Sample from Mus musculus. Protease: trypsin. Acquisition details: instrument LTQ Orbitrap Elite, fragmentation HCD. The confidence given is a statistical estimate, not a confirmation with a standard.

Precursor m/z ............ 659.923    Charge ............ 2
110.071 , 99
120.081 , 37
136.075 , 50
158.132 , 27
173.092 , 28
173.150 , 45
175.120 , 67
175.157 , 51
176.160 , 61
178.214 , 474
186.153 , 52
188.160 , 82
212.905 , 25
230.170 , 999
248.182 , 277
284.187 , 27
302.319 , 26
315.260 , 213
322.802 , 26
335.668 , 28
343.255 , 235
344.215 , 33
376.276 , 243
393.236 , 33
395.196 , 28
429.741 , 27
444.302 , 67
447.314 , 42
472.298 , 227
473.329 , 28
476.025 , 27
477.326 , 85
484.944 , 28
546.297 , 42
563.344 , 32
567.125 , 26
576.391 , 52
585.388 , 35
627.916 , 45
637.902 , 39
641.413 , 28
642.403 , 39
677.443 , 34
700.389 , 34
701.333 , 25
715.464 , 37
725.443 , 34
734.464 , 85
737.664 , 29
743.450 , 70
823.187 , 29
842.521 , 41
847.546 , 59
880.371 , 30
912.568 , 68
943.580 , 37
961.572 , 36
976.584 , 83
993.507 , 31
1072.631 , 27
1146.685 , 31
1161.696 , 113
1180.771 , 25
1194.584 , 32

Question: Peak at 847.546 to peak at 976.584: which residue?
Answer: Spacing 129.038 -> glutamate (E), residue mass 129.043.

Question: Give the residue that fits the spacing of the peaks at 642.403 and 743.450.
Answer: The step is 101.047; threonine (T) has residue mass 101.048 and matches it.

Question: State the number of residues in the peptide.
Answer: It contains 8 residues.

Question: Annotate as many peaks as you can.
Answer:
| m/z | ion |
|---|---|
| 230.170 | intact tag |
| 376.276 | y1 |
| 343.255 | b1 |
| 472.298 | b2 |
| 315.260 | a1 |
| 734.464 | y5 |
| 477.326 | y2 |
| 976.584 | y7 |
| 743.450 | b5 |
| 444.302 | a2 |
| 847.546 | y6 |
| 576.391 | y3 |
| 842.521 | b6 |
| 642.403 | b4 |
| 943.580 | b7 |
| 585.388 | b3 |
| 677.443 | y4 |
| 725.443 | b5-H2O |

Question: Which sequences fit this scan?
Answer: (+229.16)-LELGTVTK(+229.16)
Probability: 0.99
Could also be: -

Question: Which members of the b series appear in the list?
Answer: b1, b2, b3, b4, b5, b6 and b7.

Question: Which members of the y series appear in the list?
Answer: y1, y2, y3, y4, y5, y6 and y7.